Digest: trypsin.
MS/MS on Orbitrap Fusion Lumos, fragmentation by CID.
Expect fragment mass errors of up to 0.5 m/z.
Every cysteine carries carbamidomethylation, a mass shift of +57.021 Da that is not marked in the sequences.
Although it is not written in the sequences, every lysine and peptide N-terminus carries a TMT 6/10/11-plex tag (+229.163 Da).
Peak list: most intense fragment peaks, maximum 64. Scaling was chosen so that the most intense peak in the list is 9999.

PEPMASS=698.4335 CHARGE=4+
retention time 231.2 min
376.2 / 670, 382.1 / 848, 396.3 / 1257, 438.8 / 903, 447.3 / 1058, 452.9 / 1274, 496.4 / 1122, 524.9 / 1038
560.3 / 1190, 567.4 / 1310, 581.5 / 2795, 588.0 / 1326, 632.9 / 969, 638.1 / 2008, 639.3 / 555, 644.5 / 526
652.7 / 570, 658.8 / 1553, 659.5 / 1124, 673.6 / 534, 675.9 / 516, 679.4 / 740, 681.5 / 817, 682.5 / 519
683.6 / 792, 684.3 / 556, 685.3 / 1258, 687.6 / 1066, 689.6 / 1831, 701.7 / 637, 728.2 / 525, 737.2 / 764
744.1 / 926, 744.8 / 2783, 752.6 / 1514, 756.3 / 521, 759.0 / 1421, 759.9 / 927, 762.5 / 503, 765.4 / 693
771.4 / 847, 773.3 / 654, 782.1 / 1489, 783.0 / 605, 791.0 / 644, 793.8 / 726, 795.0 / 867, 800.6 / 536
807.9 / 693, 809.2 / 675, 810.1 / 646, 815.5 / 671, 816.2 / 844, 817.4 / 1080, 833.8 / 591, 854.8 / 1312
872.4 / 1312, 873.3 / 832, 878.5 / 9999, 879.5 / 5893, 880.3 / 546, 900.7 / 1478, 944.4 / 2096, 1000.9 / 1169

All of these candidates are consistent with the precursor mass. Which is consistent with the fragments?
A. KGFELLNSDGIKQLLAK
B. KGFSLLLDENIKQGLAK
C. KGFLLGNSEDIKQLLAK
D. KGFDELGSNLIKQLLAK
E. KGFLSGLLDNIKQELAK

The answer is E. b and y ions matched to peaks: 11 for A, 14 for B, 13 for C, 12 for D and 25 for E.

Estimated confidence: very high, 99%
Peak identities: {"b7(2+)": 581.5, "y13(2+)": 944.4, "b8(2+)": 638.1, "b10(2+)": 752.6, "y12(2+)": 900.7, "y9(2+)": 759.0, "y6(2+)": 588.0, "y11(2+)": 872.4, "b4(2+)": 452.9, "b3(2+)": 396.3, "y3": 560.3, "y14(2+)": 1000.9, "b5(2+)": 496.4, "y5": 817.4, "y2": 447.3, "b6(2+)": 524.9, "y10(2+)": 815.5, "y1": 376.2}